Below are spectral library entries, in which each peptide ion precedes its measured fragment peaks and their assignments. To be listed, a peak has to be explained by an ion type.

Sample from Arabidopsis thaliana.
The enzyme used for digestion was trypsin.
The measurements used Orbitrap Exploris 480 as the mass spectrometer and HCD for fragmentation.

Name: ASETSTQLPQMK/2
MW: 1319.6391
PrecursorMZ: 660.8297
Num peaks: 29
129.103 17 y1-H2O
130.087 11 y1-NH3
131.082 10 a2
141.066 14 b2-H2O
147.113 15 y1
159.077 17 b2
171.077 6 int. TS-H2O
189.088 6 int. TS
199.072 7 int. SE-H2O
213.088 7 int. ET-H2O
217.083 8 int. SE
226.119 15 int. PQ
231.099 4 int. ET
270.110 17 b3-H2O
278.155 12 y2
288.120 5 b3
300.120 7 int. SET-H2O
318.131 6 int. SET
357.159 6 int. PQM
371.158 4 b4-H2O
406.213 4 y3
503.266 100 y4
616.352 21 y5
727.382 7 y6-NH3
744.412 10 y6
845.458 21 y7
932.492 27 y8
1033.539 24 y9
1162.581 6 y10
Confidence: near certain, 99%